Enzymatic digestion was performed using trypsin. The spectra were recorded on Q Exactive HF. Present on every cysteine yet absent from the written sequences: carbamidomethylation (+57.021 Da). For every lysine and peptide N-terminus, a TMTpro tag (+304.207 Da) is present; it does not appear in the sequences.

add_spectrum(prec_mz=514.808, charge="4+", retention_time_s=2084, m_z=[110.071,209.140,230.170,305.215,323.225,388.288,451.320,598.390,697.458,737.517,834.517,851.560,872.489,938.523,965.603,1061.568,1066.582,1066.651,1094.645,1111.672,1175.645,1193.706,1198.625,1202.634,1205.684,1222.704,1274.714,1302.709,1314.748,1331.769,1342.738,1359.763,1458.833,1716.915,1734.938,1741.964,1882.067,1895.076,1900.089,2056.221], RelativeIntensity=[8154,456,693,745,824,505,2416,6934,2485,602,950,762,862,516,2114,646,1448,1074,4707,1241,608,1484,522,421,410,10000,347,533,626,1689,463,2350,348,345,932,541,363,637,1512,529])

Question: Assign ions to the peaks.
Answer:
| m/z | ion |
|---|---|
| 451.320 | y(1) |
| 598.390 | y(2) |
| 697.458 | y(3) |
| 834.517 | y(4) |
| 737.517 | b(1) |
| 851.560 | b(2) |
| 965.603 | b(3) |
| 1094.645 | b(4) |
| 1222.704 | b(5) |
| 1359.763 | b(6) |
| 1458.833 | b(7) |
| 1342.738 | b(6)-NH3 |
| 1066.651 | a(4) |
| 1331.769 | a(6) |
| 2056.221 | prec |
| 110.071 | imm(H) |
| 305.215 | cleaved tag |

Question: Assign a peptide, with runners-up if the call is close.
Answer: KNNEQHVFK
Confidence: confident, 99%

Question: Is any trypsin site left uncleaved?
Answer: 1, namely after K1.